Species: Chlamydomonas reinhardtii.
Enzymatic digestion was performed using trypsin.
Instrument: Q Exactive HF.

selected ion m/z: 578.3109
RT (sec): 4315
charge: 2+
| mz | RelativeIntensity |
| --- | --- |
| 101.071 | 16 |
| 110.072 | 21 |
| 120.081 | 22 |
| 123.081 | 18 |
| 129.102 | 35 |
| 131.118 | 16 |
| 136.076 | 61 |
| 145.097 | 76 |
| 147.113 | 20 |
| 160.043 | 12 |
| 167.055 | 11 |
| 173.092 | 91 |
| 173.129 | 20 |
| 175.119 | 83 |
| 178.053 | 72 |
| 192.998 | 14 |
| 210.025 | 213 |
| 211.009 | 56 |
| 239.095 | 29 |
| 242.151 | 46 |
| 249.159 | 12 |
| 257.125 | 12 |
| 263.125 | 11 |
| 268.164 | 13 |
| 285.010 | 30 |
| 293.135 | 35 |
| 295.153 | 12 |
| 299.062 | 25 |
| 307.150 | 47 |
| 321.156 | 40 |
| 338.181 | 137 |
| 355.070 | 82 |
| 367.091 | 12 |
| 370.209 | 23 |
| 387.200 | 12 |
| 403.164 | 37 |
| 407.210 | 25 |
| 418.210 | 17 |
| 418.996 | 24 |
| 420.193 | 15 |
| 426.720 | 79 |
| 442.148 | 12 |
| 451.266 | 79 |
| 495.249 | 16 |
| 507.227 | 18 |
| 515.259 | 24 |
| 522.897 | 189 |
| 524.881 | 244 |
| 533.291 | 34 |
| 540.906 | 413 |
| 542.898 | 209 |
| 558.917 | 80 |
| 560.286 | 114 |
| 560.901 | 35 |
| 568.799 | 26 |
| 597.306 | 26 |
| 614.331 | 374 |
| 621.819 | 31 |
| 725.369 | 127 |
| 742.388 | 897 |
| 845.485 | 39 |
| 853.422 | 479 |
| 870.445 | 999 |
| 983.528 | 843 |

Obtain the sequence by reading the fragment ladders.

The neutral mass is 1154.607 Da for the 2+ precursor at m/z 578.3109.

Starting from water plus a proton (19.018), the y series reads from the C-terminus:
y1 175.119: +156.101 = R
y2 338.181: +163.062 = Y
y3 451.266: +113.085 = L/I
y4 614.331: +163.065 = Y
y5 742.388: +128.057 = Q
y6 870.445: +128.057 = Q
y7 983.528: +113.083 = L/I
From the final y ion to the full peptide (MH+): 172.09 = a gap consistent with A + T

That gives [172.09]LQQYLYR; these steps do not settle the rest. Read L as L or I.

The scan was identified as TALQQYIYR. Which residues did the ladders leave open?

172.09 Da is TA, whose residues add up to 172.085.
The whole peptide comes to 1154.608 Da, against 1154.607 measured.

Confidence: confident, 99%
Fragment annotation: 101.071 immonium Q, 136.076 immonium Y, 145.097 a2, 173.092 b2, 175.119 y1, 242.151 internal LQ, 257.125 internal QQ, 268.164 b3-H2O, 321.156 y2-NH3, 338.181 y2, 370.209 internal LQQ, 451.266 y3, 597.306 y4-NH3, 614.331 y4, 725.369 y5-NH3, 742.388 y5, 853.422 y6-NH3, 870.445 y6, 983.528 y7